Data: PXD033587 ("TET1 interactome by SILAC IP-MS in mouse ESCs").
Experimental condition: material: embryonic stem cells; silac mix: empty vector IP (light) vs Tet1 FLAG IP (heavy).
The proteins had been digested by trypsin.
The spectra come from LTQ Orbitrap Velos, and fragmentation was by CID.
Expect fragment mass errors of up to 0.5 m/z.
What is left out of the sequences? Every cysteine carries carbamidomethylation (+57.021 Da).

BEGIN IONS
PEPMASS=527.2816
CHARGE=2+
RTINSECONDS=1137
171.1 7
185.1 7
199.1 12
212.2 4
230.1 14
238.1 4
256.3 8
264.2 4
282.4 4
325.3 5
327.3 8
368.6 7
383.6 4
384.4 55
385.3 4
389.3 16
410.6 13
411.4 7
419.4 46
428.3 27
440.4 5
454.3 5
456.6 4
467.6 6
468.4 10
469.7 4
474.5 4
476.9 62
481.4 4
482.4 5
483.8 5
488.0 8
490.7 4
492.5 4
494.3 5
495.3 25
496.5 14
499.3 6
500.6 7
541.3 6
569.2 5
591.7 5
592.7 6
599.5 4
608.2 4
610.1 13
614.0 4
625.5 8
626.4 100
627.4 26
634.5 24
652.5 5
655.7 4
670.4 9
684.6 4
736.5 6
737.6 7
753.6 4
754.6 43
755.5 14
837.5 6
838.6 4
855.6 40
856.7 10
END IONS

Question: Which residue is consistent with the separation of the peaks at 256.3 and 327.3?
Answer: The gap comes to 71.0. The residue that fits is alanine (A), residue mass 71.0.

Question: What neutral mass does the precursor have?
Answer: Taking the proton mass 1.00728 off the m/z and then multiplying by 2 gives 1052.549 Da.

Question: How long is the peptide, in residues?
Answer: A total of 10 residues.

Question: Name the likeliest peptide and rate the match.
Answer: TPTQLEGAAR[Label:13C(6)15N(4)] - very strong, 99%

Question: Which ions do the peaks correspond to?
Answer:
171.1 → a2
199.1 → b2
256.3 → y2
282.4 → b3-H2O
327.3 → y3
384.4 → y4
385.3 → y4 M+1
419.4 → y8-H2O(2+)
428.3 → b4
476.9 → y9(2+)
495.3 → y5-H2O
626.4 → y6
627.4 → y6 M+1
652.5 → b6-H2O
670.4 → b6
736.5 → y7-H2O
737.6 → y7-NH3
754.6 → y7
755.5 → y7 M+1
837.5 → y8-H2O
855.6 → y8
856.7 → y8 M+1

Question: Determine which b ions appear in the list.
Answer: b2, b4 and b6.

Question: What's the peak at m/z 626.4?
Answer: The ion observed at m/z 626.4 is y6. It represents the last 6 residues (LEGAAR), charge 1+.

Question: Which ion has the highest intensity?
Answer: m/z 626.4, ion y6, the last 6 residues (LEGAAR), charge 1+.

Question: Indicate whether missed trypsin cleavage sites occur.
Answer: No, none.